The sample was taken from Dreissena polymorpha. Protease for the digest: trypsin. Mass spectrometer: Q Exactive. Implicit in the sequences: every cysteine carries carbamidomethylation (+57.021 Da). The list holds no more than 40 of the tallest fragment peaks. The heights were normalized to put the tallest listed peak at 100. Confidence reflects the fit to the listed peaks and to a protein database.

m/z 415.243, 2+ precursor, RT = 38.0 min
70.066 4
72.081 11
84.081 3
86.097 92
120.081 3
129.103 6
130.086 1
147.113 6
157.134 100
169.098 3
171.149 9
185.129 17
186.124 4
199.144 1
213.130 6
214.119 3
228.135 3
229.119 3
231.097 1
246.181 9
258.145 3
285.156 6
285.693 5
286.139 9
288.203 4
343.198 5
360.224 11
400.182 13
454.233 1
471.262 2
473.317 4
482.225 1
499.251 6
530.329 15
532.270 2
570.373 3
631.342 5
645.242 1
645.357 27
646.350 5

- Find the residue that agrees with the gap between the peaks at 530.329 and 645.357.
  The spacing comes out at 115.028. That corresponds to aspartate (D), residue mass 115.027.

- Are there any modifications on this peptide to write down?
  No modifications to list.

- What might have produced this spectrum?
  ALDGINVK
Chance of being right: 99%

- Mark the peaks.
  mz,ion
157.13,a2
86.10,immonium L/I
645.36,y6
185.13,b2
530.33,y5
400.18,internal-DGIN
72.08,immonium V
360.22,y3
246.18,y2
286.14,internal-LDG
285.16,internal-GIN
147.11,y1
129.10,y1-18
343.20,y3-17
186.12,internal-NV-28
229.12,internal-LD
214.12,internal-NV
84.08,immonium K-17
228.14,internal-IN
130.09,y1-17

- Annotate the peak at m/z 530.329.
  That's y5 at m/z 530.329, in other words the last 5 residues (GINVK), charge 1+.

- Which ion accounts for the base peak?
  Peak m/z 157.134 -> a2: the first 2 residues (AL), charge 1+, minus CO.